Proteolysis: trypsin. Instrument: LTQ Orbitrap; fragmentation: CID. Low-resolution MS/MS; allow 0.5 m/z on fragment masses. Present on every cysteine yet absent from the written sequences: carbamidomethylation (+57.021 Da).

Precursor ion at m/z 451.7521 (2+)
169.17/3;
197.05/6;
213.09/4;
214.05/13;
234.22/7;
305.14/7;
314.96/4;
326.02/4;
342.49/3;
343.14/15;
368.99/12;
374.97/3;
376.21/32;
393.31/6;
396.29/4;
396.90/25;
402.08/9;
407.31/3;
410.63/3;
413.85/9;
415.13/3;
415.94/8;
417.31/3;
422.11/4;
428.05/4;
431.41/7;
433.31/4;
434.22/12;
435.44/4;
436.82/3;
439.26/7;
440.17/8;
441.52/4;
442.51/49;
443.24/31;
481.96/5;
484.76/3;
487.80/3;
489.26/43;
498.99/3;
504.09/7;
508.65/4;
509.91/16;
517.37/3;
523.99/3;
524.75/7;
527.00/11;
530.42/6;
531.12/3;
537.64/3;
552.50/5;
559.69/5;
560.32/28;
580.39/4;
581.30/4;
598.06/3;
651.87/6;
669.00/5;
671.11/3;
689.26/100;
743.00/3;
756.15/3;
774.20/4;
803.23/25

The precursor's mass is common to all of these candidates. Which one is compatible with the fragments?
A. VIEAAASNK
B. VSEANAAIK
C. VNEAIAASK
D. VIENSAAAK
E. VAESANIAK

C, i.e. VNEAIAASK. Matching b and y ions: 6 for A, 3 for B, 15 for C, 5 for D and 3 for E.

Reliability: 99%
Peak identities: 197.05 -> b2-NH3, 214.05 -> b2, 234.22 -> y2, 305.14 -> y3, 326.02 -> b3-NH3, 343.14 -> b3, 376.21 -> y4, 402.08 -> y8++, 442.51 -> parent-H2O++, 489.26 -> y5, 560.32 -> y6, 581.30 -> b6-NH3, 689.26 -> y7, 803.23 -> y8